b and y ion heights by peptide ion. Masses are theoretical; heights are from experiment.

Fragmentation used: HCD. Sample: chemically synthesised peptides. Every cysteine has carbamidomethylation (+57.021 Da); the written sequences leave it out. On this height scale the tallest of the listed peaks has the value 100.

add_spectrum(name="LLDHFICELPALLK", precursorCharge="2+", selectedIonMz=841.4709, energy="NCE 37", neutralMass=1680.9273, ions=[(147.1128, 81, "y1"), (227.1754, 15, "b2"), (260.1969, 76, "y2"), (373.2809, 19, "y3"), (479.2613, 47, "b4"), (514.7471, 32, "b8^2"), (541.3708, 82, "y5"), (626.3297, 67, "b5"), (739.4138, 47, "b6"), (899.4444, 30, "b7"), (943.5281, 16, "y8"), (1028.4869, 100, "b8"), (1141.5710, 79, "b9"), (1309.6609, 16, "b11")])

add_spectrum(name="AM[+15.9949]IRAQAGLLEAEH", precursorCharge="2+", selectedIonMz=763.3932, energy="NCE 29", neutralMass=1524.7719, ions=[(156.0768, 100, "y1"), (219.0798, 3, "b2"), (285.1194, 19, "y2"), (356.1565, 22, "y3"), (408.2133, 3, "b8^2"), (464.7553, 11, "b9^2"), (485.1991, 12, "y4"), (488.2650, 2, "b4"), (521.2973, 7, "b10^2"), (559.3021, 1, "b5"), (585.8186, 8, "b11^2"), (597.8149, 1, "y11^2"), (598.2831, 6, "y5"), (621.3372, 3, "b12^2"), (654.3569, 2, "y12^2"), (685.8585, 1, "b13^2"), (687.3607, 3, "b6"), (711.3672, 1, "y6"), (758.3978, 4, "b7"), (768.3887, 3, "y7"), (815.4193, 5, "b8"), (839.4258, 3, "y8"), (928.5033, 16, "b9"), (967.4843, 1, "y9"), (1038.5215, 2, "y10"), (1041.5874, 10, "b10"), (1170.6300, 14, "b11"), (1194.6226, 1, "y11"), (1241.6671, 10, "b12"), (1307.7067, 11, "y12"), (1370.7097, 31, "b13")])

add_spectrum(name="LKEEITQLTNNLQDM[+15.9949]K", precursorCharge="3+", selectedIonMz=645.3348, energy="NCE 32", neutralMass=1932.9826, ions=[(147.1128, 75, "y1"), (242.1863, 37, "b2"), (294.1482, 78, "y2"), (371.2289, 15, "b3"), (409.1751, 58, "y3"), (421.7346, 13, "b7^2"), (478.2766, 34, "b8^2"), (500.2715, 58, "b4"), (537.2337, 96, "y4"), (613.3555, 51, "b5"), (642.8433, 8, "b11^2"), (650.3178, 64, "y5"), (714.4033, 38, "b6"), (764.3607, 54, "y6"), (842.4618, 98, "b7"), (878.4036, 100, "y7"), (955.5459, 45, "b8"), (979.4513, 92, "y8"), (1092.5354, 29, "y9")])

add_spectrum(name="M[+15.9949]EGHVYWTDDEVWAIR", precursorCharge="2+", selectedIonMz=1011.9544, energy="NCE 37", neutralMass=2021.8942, ions=[(175.1190, 39, "y1"), (277.0853, 9, "b2"), (334.1067, 27, "b3"), (471.1656, 57, "b4"), (644.3879, 9, "y5"), (773.4304, 57, "y6"), (888.4574, 32, "y7"), (1104.5320, 44, "y9"), (1290.6113, 59, "y10"), (1453.6747, 100, "y11"), (1552.7430, 14, "y12")])

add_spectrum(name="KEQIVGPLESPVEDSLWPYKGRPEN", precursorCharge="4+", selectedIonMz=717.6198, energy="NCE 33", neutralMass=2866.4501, ions=[(133.0608, 42, "y1"), (258.1448, 9, "b2"), (328.1923, 10, "b6^2"), (359.1561, 7, "y3"), (376.7187, 11, "b7^2"), (386.2034, 9, "b3"), (480.7485, 22, "y8^2"), (499.2875, 21, "b4"), (541.2980, 7, "b10^2"), (572.2787, 21, "y5"), (573.7881, 13, "y9^2"), (596.2968, 31, "y15^3"), (598.3559, 39, "b5"), (639.3586, 7, "b12^2"), (655.3774, 100, "b6"), (673.8462, 12, "y11^2"), (700.3737, 21, "y6"), (731.3597, 13, "y12^2"), (752.4301, 7, "b7"), (795.8810, 34, "y13^2"), (845.4152, 29, "y14^2"), (863.4370, 11, "y7"), (865.5142, 40, "b8"), (893.9416, 41, "y15^2"), (912.4728, 6, "b24^3"), (937.4576, 21, "y16^2"), (960.4897, 77, "y8"), (994.5568, 15, "b9"), (1081.5887, 11, "b10"), (1146.5691, 16, "y9")])

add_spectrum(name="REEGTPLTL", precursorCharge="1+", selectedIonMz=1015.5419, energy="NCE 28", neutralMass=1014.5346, ions=[(286.1510, 15, "b2"), (415.1936, 100, "b3"), (443.2864, 28, "y4"), (472.2150, 9, "b4"), (573.2627, 38, "b5"), (884.4472, 29, "b8")])

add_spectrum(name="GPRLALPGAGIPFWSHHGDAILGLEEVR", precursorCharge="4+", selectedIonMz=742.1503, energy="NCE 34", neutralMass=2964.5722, ions=[(155.0815, 5, "b2"), (175.1190, 14, "y1"), (274.1874, 20, "y2"), (304.6976, 1, "b6^2"), (311.1826, 1, "b3"), (323.1819, 1, "y5^2"), (353.2239, 3, "b7^2"), (381.7347, 7, "b8^2"), (403.2299, 7, "y3"), (408.2347, 1, "y7^2"), (417.2532, 15, "b9^2"), (424.2667, 1, "b4"), (445.7640, 42, "b10^2"), (495.3038, 5, "b5"), (500.2953, 3, "y9^2"), (502.3060, 5, "b11^2"), (532.2725, 11, "y4"), (608.3879, 34, "b6"), (645.3566, 7, "y5"), (654.8489, 9, "y12^2"), (654.9989, 6, "y17^3"), (680.0184, 1, "b20^3"), (702.3781, 40, "y6"), (723.3784, 9, "y13^2"), (762.4621, 9, "b8"), (766.8944, 8, "y14^2"), (815.4622, 25, "y7"), (833.4992, 7, "b9"), (859.9341, 15, "y15^2"), (890.5207, 100, "b10"), (928.5462, 5, "y8"), (933.4683, 7, "y16^2"), (981.9947, 85, "y17^2"), (999.5833, 26, "y9"), (1003.6047, 23, "b11"), (1019.5239, 2, "b20^2"), (1038.5367, 1, "y18^2"), (1067.0475, 3, "y19^2"), (1076.0659, 2, "b21^2"), (1102.5660, 1, "y20^2"), (1114.6102, 4, "y10"), (1131.0768, 1, "y21^2"), (1171.6317, 23, "y11"), (1179.6031, 1, "y22^2"), (1308.6907, 16, "y12"), (1445.7495, 3, "y13"), (1532.7816, 2, "y14")])

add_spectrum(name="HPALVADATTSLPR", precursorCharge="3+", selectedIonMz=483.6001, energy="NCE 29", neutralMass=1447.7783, ions=[(175.1190, 27, "y1"), (235.1190, 22, "b2"), (272.1717, 35, "y2"), (287.1714, 10, "y5^2"), (295.1765, 9, "b6^2"), (306.1561, 3, "b3"), (337.6952, 3, "y6^2"), (352.6899, 10, "b7^2"), (385.2558, 27, "y3"), (388.2085, 3, "b8^2"), (419.2401, 26, "b4"), (438.7323, 8, "b9^2"), (472.2878, 94, "y4"), (518.3085, 44, "b5"), (573.3355, 100, "y5"), (656.3670, 7, "y13^2"), (674.3832, 44, "y6"), (704.3726, 53, "b7"), (745.4203, 7, "y7"), (775.4097, 31, "b8"), (860.4472, 7, "y8"), (876.4574, 5, "b9")])

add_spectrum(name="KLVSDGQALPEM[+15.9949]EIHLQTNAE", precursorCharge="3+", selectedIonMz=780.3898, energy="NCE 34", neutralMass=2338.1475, ions=[(148.0604, 100, "y1"), (219.0975, 51, "y2"), (242.1863, 5, "b2"), (333.1405, 6, "y3"), (341.2547, 16, "b3"), (364.7005, 6, "b7^2"), (400.2191, 9, "b8^2"), (434.1881, 3, "y4"), (543.3137, 14, "b5"), (600.3351, 5, "b6"), (714.3272, 5, "y12^2"), (728.3937, 38, "b7"), (764.3898, 4, "b14^2"), (799.4308, 83, "b8"), (812.3897, 10, "y7"), (832.9193, 11, "b15^2"), (912.5149, 58, "b9"), (925.4738, 10, "y8"), (953.4906, 9, "b17^2"), (1054.5164, 6, "y9"), (1061.0359, 5, "b19^2"), (1096.5544, 11, "b20^2"), (1106.0336, 7, "y20^2")])

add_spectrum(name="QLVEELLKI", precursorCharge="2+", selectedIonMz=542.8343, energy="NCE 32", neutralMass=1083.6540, ions=[(132.1019, 16, "y1"), (242.1499, 27, "b2"), (260.1969, 100, "y2"), (341.2183, 12, "b3"), (373.2809, 24, "y3"), (477.2870, 23, "b8^2"), (486.3650, 18, "y4"), (599.3035, 5, "b5"), (615.4076, 33, "y5"), (712.3876, 6, "b6"), (744.4502, 64, "y6"), (843.5186, 60, "y7"), (953.5666, 3, "b8"), (956.6027, 9, "y8")])

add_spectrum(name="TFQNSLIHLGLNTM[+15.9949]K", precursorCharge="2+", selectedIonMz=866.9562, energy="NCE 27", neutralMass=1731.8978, ions=[(147.1128, 32, "y1"), (249.1234, 20, "b2"), (377.1819, 19, "b3"), (509.2388, 23, "y4"), (678.8688, 25, "y12^2"), (679.3444, 82, "y6"), (742.8981, 59, "y13^2"), (792.4284, 47, "y7"), (929.4873, 100, "y8"), (941.4839, 40, "b8"), (1042.5714, 51, "y9"), (1054.5680, 38, "b9"), (1224.6736, 39, "b11"), (1242.6875, 27, "y11"), (1338.7164, 33, "b12"), (1356.7303, 25, "y12"), (1439.7642, 18, "b13")])

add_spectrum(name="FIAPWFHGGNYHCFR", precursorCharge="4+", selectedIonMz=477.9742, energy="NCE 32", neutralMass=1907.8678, ions=[(175.1190, 12, "y1"), (261.1598, 21, "b2"), (310.1421, 17, "y4^2"), (322.1874, 3, "y2"), (383.1665, 6, "y9^3"), (391.6738, 5, "y5^2"), (482.2180, 37, "y3"), (494.2158, 17, "y11^3"), (505.7167, 35, "y8^2"), (526.5667, 71, "y12^3"), (550.2457, 14, "y13^3"), (574.2462, 100, "y9^2"), (619.2769, 21, "y4"), (647.7803, 62, "y10^2"), (740.8200, 38, "y11^2"), (782.3403, 23, "y5"), (789.3464, 15, "y12^2"), (1010.4261, 48, "y8"), (1147.4850, 5, "y9")])